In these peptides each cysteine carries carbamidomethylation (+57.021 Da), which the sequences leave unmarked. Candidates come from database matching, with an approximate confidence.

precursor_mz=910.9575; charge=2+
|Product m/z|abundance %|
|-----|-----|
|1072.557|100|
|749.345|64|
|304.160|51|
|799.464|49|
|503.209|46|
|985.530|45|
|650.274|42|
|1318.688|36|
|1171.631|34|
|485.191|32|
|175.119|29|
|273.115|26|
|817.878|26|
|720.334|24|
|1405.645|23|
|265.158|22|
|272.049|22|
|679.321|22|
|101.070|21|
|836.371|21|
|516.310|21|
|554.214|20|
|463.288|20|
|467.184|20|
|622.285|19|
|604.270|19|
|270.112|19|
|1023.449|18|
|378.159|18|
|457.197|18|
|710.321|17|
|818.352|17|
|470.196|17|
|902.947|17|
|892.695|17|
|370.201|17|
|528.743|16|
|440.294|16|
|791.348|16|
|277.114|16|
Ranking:
#1 GSQTEFVSGEPSVVLER | near certain
Modifications: none
Precursor error: +2.9 ppm
Explained intensity: 58%
Bonds covered: 9 of 16
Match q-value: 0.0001
Source protein: Transmembrane glycoprotein / HTH domain protein (HFX_2039, I3R671)
Location: 200-216
Protein's organism: Haloferax mediterranei
Neutral mass: 1819.900 Da
Residues the ladder does not order: G1-Q3, T4-E5, G9-E10, P11-V13, V14-L15
Annotated peaks: y1 at 175.119, y2 at 304.160, y4 at 516.310, y7 at 799.464, y9 at 985.530, y10 at 1072.557, y11 at 1171.631, y12 at 1318.688, b3 at 273.115, b5 at 503.209, b6 at 650.274, b7 at 749.345, b8 at 836.371, b5-H2O at 485.191, b8-H2O at 818.352, immonium Q at 101.070

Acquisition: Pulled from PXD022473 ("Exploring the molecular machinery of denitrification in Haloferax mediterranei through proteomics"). Species sampled: Haloferax mediterranei ATCC 33500. Sample conditions: strain: R-4 (ATCC 33500); material: membrane fraction (detergent micelles); genotype: wild type; treatment: anaerobic with 50 mM nitrate (denitrifying); time: 6 days anaerobic incubation; medium: 20% salt water with 0.5% yeast extract; extract: Triton X-100 solubilised membrane proteins; method: reversed-phase peptide LC, positive ESI QTOF, Auto MS/MS. Protease for the digest: trypsin. The experiment used CID for fragmentation.